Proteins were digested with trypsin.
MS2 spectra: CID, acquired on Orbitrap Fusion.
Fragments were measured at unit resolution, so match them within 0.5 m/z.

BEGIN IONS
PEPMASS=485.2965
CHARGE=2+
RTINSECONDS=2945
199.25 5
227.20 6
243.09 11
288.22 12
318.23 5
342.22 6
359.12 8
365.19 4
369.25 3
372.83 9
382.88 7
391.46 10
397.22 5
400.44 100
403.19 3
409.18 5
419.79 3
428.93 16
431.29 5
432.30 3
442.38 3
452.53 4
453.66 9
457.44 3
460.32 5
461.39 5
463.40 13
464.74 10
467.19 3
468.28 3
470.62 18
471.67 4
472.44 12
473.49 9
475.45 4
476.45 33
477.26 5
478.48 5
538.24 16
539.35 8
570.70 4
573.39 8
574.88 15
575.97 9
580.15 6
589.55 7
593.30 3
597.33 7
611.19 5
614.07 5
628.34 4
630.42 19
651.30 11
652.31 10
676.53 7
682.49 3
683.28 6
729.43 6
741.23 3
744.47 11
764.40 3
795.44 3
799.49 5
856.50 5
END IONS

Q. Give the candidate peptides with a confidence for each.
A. LGPETLAIR
P(correct): 99%

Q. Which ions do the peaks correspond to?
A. 288.22: y2, 342.22: y3-NH3, 359.12: y3, 391.46: y7-H2O(2+), 397.22: b4, 400.44: y7(2+), 428.93: y8(2+), 472.44: y4, 476.45: prec-H2O(2+), 573.39: y5, 593.30: b6-H2O, 682.49: b7, 795.44: b8, 799.49: y7, 856.50: y8

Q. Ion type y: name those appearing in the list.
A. y2, y3, y4, y5, y7 and y8.

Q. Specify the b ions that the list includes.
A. b4, b7 and b8.

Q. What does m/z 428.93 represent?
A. It is y8(2+) at m/z 428.93: the last 8 residues (GPETLAIR), charge 2+.